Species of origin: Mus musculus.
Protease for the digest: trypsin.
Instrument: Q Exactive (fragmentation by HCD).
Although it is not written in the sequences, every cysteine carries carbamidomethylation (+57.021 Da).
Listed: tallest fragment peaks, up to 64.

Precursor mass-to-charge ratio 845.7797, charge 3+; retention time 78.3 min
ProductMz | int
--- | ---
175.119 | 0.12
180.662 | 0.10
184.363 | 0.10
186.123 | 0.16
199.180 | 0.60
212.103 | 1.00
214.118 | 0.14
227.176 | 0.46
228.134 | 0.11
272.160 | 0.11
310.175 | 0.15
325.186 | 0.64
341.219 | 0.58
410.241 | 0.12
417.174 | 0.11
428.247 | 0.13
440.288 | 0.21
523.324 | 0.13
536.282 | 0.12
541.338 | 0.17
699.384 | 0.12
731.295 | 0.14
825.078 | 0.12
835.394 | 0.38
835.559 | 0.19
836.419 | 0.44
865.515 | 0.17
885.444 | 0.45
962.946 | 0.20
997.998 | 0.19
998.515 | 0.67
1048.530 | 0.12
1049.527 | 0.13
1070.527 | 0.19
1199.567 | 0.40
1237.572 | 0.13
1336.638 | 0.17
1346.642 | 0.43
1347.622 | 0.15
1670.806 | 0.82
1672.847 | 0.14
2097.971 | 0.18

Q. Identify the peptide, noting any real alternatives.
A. ILNVTPNLPNLFENAGEFK[GG]YK (confident)

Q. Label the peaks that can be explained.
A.
y2 310.175
y4 699.384
y6 885.444
y8 1070.527
y9 1199.567
y10 1346.642
y13 1670.806
y16^2 997.998
y17^2 1048.530
b2 227.176
b3 341.219
b4 440.288
b5 541.338
b8 865.515
b5-H2O 523.324
a2 199.180
int NV-CO 186.123
int PN 212.103
int NV 214.118
int LN 228.134
int PNL 325.186
int PNLPN 536.282

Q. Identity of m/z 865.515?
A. m/z 865.515 is b8: the first 8 residues (ILNVTPNL), charge 1+.

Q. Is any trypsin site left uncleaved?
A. The peptide contains none.